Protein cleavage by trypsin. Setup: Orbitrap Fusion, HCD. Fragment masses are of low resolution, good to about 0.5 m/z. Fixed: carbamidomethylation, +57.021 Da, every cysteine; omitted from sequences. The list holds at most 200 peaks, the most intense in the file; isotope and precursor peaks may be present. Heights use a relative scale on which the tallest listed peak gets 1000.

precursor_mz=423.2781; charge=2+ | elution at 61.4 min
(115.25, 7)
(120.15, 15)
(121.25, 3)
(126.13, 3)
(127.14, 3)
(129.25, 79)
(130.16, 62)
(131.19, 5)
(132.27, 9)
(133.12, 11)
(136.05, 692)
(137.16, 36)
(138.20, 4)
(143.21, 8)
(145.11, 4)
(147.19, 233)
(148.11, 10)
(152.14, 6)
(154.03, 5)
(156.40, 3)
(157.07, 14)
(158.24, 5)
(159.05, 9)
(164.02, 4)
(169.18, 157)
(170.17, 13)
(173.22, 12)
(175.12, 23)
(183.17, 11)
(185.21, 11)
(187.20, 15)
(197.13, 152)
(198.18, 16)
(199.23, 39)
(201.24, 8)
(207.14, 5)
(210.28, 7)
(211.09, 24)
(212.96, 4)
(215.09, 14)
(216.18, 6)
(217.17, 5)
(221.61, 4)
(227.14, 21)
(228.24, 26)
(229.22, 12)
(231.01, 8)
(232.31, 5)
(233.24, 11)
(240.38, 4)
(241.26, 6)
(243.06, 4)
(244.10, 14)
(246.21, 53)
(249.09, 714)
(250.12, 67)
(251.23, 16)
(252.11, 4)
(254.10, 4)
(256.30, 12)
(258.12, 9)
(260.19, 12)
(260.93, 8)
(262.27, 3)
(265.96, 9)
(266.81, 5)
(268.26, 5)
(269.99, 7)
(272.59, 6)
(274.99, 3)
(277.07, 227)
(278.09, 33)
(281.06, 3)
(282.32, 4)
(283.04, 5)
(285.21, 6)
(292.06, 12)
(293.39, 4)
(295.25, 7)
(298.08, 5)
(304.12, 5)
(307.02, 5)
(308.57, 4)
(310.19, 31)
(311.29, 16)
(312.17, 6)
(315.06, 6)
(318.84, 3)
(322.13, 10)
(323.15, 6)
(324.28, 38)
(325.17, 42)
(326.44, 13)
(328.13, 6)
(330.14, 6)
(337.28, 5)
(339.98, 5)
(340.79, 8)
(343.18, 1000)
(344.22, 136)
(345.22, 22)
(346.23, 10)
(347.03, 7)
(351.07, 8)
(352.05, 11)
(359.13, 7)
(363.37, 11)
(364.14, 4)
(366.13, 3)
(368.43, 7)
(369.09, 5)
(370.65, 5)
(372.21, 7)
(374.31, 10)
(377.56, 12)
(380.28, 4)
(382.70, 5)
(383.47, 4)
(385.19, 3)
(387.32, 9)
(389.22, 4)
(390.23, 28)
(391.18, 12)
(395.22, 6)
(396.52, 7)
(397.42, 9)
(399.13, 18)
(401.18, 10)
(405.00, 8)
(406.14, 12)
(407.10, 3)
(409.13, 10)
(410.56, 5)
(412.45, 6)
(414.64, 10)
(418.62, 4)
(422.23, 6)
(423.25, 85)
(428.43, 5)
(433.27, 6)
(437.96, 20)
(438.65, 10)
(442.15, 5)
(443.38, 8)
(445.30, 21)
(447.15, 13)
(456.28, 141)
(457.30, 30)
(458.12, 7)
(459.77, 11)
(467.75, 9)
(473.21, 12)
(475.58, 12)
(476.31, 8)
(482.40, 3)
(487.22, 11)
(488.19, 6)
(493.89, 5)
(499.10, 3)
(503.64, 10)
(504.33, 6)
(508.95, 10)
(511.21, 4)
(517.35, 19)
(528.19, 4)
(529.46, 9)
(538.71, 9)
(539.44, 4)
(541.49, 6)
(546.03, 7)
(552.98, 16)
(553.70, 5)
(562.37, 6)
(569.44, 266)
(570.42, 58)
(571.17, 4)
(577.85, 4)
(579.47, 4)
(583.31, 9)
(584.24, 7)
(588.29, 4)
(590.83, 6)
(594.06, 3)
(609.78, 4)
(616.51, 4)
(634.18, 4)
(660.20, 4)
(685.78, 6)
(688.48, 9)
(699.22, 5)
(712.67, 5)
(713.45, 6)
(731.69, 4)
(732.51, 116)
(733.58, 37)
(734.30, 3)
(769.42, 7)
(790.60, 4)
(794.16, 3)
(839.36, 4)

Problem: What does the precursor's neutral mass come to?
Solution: That works out to 844.542 Da: (m/z − 1.00728) × 2.

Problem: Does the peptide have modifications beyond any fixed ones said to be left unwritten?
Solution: No reportable modification.

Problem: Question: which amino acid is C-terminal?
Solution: K, that is, lysine.

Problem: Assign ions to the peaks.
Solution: y3 (343.18); a2 (249.09); imm(Y) (136.05); y5 (569.44); y1 (147.19); b2 (277.07); y4 (456.28); y6 (732.51); y1-H2O (129.25); y5 isotope (570.42); y2 (246.21); y3-H2O (325.17); y6 isotope (733.58); y4 isotope (457.30); b3 (390.23); y2-H2O (228.24)

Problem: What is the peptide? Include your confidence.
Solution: LYLLPVK
Certainty: 99%

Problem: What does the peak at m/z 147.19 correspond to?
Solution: Ion y1 is the peak at m/z 147.19: the last residue (K), charge 1+.

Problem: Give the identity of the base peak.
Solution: The peak at m/z 343.18 is the ion y3, which here means the last 3 residues (PVK), charge 1+.

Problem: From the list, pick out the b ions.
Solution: b2 and b3.

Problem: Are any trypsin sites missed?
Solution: Zero missed sites.